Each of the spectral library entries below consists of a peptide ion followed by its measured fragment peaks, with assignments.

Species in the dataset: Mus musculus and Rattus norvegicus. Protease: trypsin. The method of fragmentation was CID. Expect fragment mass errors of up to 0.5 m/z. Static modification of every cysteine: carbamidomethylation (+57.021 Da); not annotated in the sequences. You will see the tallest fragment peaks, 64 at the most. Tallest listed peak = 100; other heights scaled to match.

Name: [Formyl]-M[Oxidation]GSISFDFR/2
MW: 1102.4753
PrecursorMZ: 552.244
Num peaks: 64
232.97 3 b2
274.09 3
284.09 4
302.05 17 b3-H2O
305.18 3 y2-NH3
320.05 9 b3
322.20 34 y2
333.23 2
351.26 4
369.24 3
387.12 7
396.96 3
415.13 34 b4-H2O
420.18 2 y3-NH3
433.17 14 b4
437.20 20 y3
438.44 3
439.28 2
458.29 5
459.30 2
464.59 3
484.22 3
486.91 2
490.18 4
492.22 2 a5
495.38 3
502.25 18 b5-H2O
511.22 6
512.38 3
516.29 3
517.29 3
520.22 18 b5
521.45 3
523.41 4
524.37 3
525.27 3
570.14 3
583.63 2
584.33 25 y4
611.81 2
614.55 3
617.09 2
629.78 2
631.50 3
632.65 2
649.38 10 b6-H2O
653.45 3
658.24 2
665.22 3
667.30 2 b6
669.55 4
671.31 100 y5
672.21 3 y5 M+1
682.25 4
699.08 9
709.98 3
746.26 7
764.28 15 b7-H2O
782.37 3 b7
784.42 28 y6
871.57 3
876.44 4
928.52 2 y8
929.43 2
Probability correct: 0.90

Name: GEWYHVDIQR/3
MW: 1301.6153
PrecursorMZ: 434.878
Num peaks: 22
141.06 3
159.02 5
187.01 6 b2
209.11 3
210.16 2
226.23 4
335.27 1
336.26 7
367.23 2
372.92 5
384.28 6 y6²⁺
390.39 1
399.47 1
409.91 1
465.73 17 y7²⁺
486.91 1
531.23 3 y4
541.31 1
550.12 2
558.78 100 y8²⁺
614.36 2 y9-H2O²⁺
630.42 1
Probability correct: 0.99